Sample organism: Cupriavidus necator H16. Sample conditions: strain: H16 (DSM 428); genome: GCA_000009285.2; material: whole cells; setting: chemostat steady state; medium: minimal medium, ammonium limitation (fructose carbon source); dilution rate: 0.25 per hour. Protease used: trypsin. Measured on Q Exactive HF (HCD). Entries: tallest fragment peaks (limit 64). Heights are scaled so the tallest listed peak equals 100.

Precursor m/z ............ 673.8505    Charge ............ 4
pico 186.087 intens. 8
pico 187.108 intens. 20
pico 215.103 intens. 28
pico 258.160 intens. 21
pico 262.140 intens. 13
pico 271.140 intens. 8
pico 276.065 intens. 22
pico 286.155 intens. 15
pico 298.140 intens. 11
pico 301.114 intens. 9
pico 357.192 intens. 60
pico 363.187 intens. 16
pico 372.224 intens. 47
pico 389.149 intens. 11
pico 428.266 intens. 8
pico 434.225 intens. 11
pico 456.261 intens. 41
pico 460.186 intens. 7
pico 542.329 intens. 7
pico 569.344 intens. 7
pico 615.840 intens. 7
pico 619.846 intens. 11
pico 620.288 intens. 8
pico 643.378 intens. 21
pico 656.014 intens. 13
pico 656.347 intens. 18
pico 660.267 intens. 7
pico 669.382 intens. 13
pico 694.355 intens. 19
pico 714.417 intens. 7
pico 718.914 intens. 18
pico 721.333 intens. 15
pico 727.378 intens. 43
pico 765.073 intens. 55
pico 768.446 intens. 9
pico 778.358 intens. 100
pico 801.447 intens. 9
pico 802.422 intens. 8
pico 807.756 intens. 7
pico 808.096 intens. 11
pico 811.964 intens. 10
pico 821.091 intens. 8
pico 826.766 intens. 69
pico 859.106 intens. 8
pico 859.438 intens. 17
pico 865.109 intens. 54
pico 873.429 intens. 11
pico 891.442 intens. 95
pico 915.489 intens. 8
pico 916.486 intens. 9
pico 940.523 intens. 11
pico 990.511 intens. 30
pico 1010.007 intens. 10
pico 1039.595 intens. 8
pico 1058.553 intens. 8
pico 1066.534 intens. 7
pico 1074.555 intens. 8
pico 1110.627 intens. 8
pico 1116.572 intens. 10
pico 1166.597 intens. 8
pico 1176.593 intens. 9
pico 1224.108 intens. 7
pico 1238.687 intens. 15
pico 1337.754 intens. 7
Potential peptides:
1) VDGQLVDTSYRIDRDAELAIVTDK - high
Calculated mass: 2691.3715 Da; Precursor mass error: +0.5 ppm; Intensity explained: 32%; Backbone bonds with an ion: 10 of 23; Precursor neutral mass: 2691.373 Da
Explained peaks:
| m/z | ion |
|---|---|
| 187.108 | a2 |
| 215.103 | b2 |
| 262.140 | y2 |
| 301.114 | int(DGQ) |
| 363.187 | y3 |
| 615.840 | y11 2+ |
| 656.014 | y17 3+ |
| 656.347 | y17 3+ 13C |
| 694.355 | y18 3+ |
| 727.378 | y19 3+ |
| 765.073 | y20 3+ |
| 807.756 | y21 3+ |
| 808.096 | y21 3+ 13C |
| 826.766 | y22 3+ |
| 865.109 | y23 3+ |
Looks chimeric with: IGGTASVVVGAAVTAHAAASAIK, charge 3, m/z 674.72; its peaks: y10 940.523, y11 1039.595, y12 1110.627, y14 1238.687, y15 1337.754